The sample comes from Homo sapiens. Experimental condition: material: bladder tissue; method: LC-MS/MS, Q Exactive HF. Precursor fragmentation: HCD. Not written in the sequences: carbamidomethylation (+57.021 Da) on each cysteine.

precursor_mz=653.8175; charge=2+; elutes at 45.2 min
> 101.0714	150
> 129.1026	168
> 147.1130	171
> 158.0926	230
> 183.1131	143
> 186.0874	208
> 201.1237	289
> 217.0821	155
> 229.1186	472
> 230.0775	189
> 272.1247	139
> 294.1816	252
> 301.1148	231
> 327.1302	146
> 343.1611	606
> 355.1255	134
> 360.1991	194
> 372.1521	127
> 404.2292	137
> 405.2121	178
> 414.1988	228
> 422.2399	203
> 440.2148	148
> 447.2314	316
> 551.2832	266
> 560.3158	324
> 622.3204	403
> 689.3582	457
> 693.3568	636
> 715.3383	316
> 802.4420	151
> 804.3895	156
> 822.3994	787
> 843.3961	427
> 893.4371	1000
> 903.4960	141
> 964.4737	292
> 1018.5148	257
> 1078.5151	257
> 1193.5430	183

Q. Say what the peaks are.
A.
| m/z | ion |
|---|---|
| 101.07 | imm(Q) |
| 129.10 | y1-H2O |
| 147.11 | y1 |
| 158.09 | int NA-CO |
| 186.09 | int NA |
| 201.12 | a2 |
| 229.12 | b2 |
| 230.08 | int DN |
| 272.12 | int AAE |
| 294.18 | y2 |
| 301.11 | int DNA |
| 343.16 | b3 |
| 372.15 | int DNAA |
| 404.23 | y3-H2O |
| 405.21 | y3-NH3 |
| 414.20 | b4 |
| 422.24 | y3 |
| 551.28 | y4 |
| 622.32 | y5 |
| 693.36 | y6 |
| 804.39 | y7-H2O |
| 822.40 | y7 |
| 893.44 | y8 |
| 964.47 | y9 |
| 1078.52 | y10 |
| 1193.54 | y11 |

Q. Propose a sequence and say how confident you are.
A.
1. LDNAAEAAEQFK	99%

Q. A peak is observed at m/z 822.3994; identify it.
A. m/z 822.3994, ion y7, the last 7 residues (EAAEQFK), charge 1+.

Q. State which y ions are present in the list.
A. y1, y2, y3, y4, y5, y6, y7, y8, y9, y10 and y11.

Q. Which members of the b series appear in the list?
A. b2, b3 and b4.

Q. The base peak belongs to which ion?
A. The signal at m/z 893.4371 is annotated y8: the last 8 residues (AEAAEQFK), charge 1+.